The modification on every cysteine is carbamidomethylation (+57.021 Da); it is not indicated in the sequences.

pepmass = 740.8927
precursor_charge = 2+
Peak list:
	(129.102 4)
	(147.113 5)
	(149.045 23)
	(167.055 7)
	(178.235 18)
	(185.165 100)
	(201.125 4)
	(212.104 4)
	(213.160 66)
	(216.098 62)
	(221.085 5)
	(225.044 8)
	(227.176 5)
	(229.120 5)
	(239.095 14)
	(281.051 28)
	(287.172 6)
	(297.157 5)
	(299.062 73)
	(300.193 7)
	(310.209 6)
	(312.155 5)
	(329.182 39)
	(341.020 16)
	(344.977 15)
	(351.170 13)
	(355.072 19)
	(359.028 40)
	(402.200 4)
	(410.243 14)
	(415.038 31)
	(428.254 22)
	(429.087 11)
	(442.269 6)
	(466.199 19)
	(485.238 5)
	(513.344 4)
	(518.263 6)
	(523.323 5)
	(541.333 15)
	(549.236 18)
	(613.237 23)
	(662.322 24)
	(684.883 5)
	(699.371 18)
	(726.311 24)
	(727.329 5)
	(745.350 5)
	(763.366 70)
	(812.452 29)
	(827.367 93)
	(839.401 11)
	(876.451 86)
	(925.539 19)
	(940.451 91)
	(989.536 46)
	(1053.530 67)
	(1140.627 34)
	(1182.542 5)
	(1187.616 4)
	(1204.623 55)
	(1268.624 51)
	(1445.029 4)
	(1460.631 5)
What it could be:
1) IVSQLLTLM[+15.9949]DGM[+15.9949]K (prob. 99%)
Calculated mass: 1479.7677 Da; Cleavages seen: 11 of 12; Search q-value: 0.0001; Observed mass: 1479.771 Da; Order taken from the database: I1-V2
Identified fragments: {"a2": 185.165, "y7": 827.367, "y8": 940.451, "y8-CH4SO": 876.451, "y7-CH4SO": 763.366, "y9": 1053.530, "b2": 213.160, "int SQ": 216.098, "y11-CH4SO": 1204.623, "y11": 1268.624, "y9-CH4SO": 989.536, "int SQL": 329.182, "y6-CH4SO": 662.322, "y6": 726.311, "y5": 613.237, "b4": 428.254, "y4": 466.199, "y5-CH4SO": 549.236, "b5": 541.333, "b4-H2O": 410.243, "y3": 351.170, "b3": 300.193, "y9-H2O(2+)": 518.263, "y3-CH4SO": 287.172, "int SQLL": 442.269, "y1": 147.113, "int LL": 227.176, "b5-H2O": 523.323, "y4-CH4SO": 402.200, "b11": 1187.616, "y1-H2O": 129.102}

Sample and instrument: Organisms in this study: Spodoptera frugiperda and Trichoplusia ni. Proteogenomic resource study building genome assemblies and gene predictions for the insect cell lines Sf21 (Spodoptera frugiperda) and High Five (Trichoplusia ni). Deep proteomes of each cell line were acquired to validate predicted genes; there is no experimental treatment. Experimental condition: strain: High Five; material: cells; extract: tryptic peptides, high pH reversed-phase prefractionated; method: MaxQuant Andromeda peak list, HCD FTMS. Protease: trypsin. Fragment peaks have been charge-reduced to 1+ wherever their charge could be determined.